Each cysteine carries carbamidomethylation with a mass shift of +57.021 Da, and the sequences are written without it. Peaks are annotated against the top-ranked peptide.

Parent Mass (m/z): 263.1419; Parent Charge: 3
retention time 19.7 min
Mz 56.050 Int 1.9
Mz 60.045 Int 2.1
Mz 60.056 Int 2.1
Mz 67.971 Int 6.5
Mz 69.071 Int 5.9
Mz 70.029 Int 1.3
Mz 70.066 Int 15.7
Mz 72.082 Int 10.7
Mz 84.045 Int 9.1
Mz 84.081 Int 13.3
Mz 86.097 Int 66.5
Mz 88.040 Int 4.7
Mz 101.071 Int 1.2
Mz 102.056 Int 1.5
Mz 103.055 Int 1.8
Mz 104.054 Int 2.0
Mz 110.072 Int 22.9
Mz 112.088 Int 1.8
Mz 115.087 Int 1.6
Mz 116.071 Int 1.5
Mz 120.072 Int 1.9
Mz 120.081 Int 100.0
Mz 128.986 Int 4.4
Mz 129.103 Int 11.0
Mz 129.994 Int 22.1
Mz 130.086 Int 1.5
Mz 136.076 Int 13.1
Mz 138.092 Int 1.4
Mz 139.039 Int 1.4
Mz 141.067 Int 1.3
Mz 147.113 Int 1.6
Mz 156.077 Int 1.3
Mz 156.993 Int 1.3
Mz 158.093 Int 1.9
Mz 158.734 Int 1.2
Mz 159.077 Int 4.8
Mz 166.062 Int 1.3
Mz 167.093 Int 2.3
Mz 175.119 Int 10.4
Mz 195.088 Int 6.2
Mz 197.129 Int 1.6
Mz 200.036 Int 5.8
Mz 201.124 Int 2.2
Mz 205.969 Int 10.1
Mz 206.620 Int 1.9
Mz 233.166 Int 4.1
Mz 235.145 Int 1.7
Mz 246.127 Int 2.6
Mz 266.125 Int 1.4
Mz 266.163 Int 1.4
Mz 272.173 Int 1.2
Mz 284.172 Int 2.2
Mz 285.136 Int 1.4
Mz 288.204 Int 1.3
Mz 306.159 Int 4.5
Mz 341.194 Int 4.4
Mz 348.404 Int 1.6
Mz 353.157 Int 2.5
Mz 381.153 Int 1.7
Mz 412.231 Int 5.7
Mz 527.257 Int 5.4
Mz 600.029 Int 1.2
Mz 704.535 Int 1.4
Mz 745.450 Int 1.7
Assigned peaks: y1 (147.113), y2 (284.172), y3 (341.194), y4 (412.231), y4 2+ (206.620), y5 (527.257), y1-H2O (129.103), y1-NH3 (130.086), y2-H2O (266.163), a2 (233.166), internal GH-CO (167.093), internal GH (195.088), internal AGH (266.125), internal DAGH (381.153), imm. K-NH3 (84.081), imm. L/I (86.097), imm. D (88.040), imm. H (110.072), imm. F (120.081)
Likeliest peptide: FLDAGHK, probability 0.98
Elemental formula: C36H54N10O10; Calculated mass: 786.4024 Da; Explained intensity: 60%; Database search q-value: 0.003; Protein: Protein disulfide-isomerase A3 (PDIA3, P30101); Protein positions: 290-296; Taxon: Homo sapiens; Residues whose order the peaks leave open: F1-L2

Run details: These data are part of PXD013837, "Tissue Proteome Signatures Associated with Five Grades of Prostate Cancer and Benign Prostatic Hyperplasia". The sample was obtained from Homo sapiens. Recorded for this sample: material: prostate tissue; clinical group: benign prostatic hyperplasia. The proteins were cleaved with trypsin. Tandem mass spectra were obtained on Q Exactive by means of HCD fragmentation.